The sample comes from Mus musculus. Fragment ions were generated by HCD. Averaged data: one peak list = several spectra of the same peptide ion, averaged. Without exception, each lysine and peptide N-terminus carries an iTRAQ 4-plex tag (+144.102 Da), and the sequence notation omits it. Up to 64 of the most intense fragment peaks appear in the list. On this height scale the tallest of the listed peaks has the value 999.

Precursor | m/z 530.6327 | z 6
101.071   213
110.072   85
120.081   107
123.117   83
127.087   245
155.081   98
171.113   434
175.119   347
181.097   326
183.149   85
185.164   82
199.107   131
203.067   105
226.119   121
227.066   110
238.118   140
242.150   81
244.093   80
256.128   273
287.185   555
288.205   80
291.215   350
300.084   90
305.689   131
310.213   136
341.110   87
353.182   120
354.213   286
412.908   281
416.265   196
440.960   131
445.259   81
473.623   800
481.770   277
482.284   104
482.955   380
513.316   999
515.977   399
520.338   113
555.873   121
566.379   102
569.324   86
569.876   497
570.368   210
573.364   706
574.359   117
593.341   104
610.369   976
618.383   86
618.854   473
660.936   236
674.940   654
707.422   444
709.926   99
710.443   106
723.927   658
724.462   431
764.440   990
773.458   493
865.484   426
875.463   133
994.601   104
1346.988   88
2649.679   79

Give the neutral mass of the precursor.
3177.753 Da, calculated as (m/z − 1.00728) × 6.

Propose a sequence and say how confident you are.
SKS[+79.9663]PPKVPIVIQDDSLPTGPPPQIR
Confidence: very likely, 90%
Other candidates: S[+79.9663]KSPPKVPIVIQDDSLPTGPPPQIR, long shot, 10%
These differ only in where the modification sits.

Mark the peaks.
y1 = 175.119, y2 = 288.205, y3 = 416.265, y4 = 513.316, y5 = 610.369, y5++ = 305.689, y6 = 707.422, y6++ = 354.213, y7 = 764.440, y8 = 865.484, y9++ = 481.770, b6++ = 569.324, b7++ = 618.854, b7+++ = 412.908, b8+++ = 445.259, b9++ = 723.927, b9+++ = 482.955, b10++ = 773.458, b10+++ = 515.977, y5-NH3 = 593.341, b3-H3PO4 = 573.364, b3-H3PO4++ = 287.185, b6-H3PO4++ = 520.338, b7-H3PO4++ = 569.876, b9-H3PO4++ = 674.940, internal GP-CO = 127.087, internal GP = 155.081, internal PT-CO = 171.113, internal PT-H2O = 181.097, internal PT = 199.107, internal DS = 203.067, internal PQ = 226.119, internal PTG-H2O = 238.118, internal IQ = 242.150, internal QD = 244.093, internal PTG = 256.128, internal VPI = 310.213, internal PTGP = 353.182, internal PPKV = 566.379, imm. Q = 101.071, b7-H3PO4++ isotope = 570.368, b3-H3PO4 isotope = 574.359

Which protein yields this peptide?
SUZ RNA-binding domain-containing (Szrd1, Q6NXN1), residues 37 to 61.

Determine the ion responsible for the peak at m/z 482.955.
The peak at m/z 482.955 comes from b9+++, that is, the first 9 residues (SKSPPKVPI), charge 3+.

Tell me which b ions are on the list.
b6, b7, b8, b9 and b10.